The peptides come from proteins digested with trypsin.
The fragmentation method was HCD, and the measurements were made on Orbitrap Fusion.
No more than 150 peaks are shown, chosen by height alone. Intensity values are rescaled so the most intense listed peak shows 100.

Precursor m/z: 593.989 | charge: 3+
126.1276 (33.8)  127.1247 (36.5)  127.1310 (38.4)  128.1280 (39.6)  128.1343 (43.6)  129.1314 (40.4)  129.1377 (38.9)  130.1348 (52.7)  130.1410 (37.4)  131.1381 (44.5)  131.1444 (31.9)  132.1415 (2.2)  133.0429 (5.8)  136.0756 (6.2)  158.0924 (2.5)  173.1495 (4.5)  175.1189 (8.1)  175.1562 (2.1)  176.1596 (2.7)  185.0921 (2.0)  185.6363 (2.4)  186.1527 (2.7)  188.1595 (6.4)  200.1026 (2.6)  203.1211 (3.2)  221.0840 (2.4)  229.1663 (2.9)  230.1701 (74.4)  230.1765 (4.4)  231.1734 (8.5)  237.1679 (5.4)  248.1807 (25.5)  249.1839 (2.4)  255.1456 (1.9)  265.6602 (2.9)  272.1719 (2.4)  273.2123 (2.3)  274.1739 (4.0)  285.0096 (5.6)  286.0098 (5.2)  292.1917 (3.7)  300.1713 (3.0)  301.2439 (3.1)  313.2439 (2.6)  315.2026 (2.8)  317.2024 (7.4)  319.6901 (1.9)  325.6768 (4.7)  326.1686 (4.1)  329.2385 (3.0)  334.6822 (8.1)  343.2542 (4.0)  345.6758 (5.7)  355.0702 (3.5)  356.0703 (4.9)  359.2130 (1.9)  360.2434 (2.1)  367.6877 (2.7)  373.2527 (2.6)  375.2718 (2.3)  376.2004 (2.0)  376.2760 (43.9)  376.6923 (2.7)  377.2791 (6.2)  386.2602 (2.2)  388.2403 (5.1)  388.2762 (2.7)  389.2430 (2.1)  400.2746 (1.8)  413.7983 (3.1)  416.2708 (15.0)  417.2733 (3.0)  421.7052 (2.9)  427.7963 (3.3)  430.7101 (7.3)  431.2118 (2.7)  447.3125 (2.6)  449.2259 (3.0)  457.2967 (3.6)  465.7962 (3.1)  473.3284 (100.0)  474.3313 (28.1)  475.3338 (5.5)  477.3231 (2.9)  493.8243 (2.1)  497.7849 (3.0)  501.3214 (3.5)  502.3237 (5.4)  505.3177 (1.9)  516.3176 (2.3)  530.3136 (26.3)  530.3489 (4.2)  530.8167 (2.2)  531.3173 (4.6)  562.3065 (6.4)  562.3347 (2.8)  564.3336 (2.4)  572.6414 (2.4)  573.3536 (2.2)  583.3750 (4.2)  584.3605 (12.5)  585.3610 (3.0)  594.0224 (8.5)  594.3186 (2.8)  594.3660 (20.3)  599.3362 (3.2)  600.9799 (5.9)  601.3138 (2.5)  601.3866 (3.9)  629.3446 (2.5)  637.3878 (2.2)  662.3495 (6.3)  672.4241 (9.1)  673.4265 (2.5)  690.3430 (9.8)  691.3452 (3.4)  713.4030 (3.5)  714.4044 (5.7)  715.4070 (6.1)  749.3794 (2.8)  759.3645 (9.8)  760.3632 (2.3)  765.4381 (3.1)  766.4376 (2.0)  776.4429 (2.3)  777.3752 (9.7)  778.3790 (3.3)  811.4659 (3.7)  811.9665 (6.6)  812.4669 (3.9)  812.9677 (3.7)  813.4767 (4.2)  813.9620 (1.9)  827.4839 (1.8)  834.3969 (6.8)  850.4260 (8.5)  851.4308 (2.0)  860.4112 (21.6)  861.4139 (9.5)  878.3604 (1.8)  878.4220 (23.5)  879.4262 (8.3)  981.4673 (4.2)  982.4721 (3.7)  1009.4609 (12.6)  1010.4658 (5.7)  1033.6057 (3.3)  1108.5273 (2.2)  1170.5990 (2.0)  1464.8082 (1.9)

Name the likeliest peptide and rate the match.
1. (+229.16)-SVNC(+57.02)STMVAQPK(+229.16) (0.99)

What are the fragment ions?
473.3284 [y2], 230.1701 [whole tag], 130.1348 [reporter ion], 131.1381 [reporter ion], 376.2760 [y1], 128.1343 [reporter ion], 129.1314 [reporter ion], 128.1280 [reporter ion], 129.1377 [reporter ion], 127.1310 [reporter ion], 130.1410 [reporter ion], 127.1247 [reporter ion], 126.1276 [reporter ion], 131.1444 [reporter ion], 474.3313 [y2+i], 530.3136 [b3], 878.4220 [b6], 860.4112 [b6-H2O], 416.2708 [b2], 1009.4609 [b7], 584.3605 [y3-NH3], 690.3430 [b4], 759.3645 [b5-H2O], 777.3752 [b5], 861.4139 [b6-H2O+i], 672.4241 [y4], 850.4260 [a6], 231.1734 [whole tag+i], 879.4262 [b6+i], 317.2024 [b1], 662.3495 [a4], 377.2791 [y1+i], 133.0429 [C(cam) immonium], 1010.4658 [b7+i], 475.3338 [y2+2i], 237.1679 [y2^2], 502.3237 [a3], 531.3173 [b3+i], 981.4673 [a7], 583.3750 [y3-H2O], 601.3866 [y3], 982.4721 [a7+i], 691.3452 [b4+i], 778.3790 [b5+i], 417.2733 [b2+i], 585.3610 [y3-NH3+i], 749.3794 [a5], 388.2762 [a2], 200.1026 [internal AQ], 673.4265 [y4+i], 760.3632 [b5-H2O+i], 132.1415 [reporter ion+i], 1108.5273 [b8], 851.4308 [a6+i]

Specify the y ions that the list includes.
y1, y2, y3 and y4.

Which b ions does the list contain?
b1, b2, b3, b4, b5, b6, b7 and b8.

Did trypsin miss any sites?
No missed sites.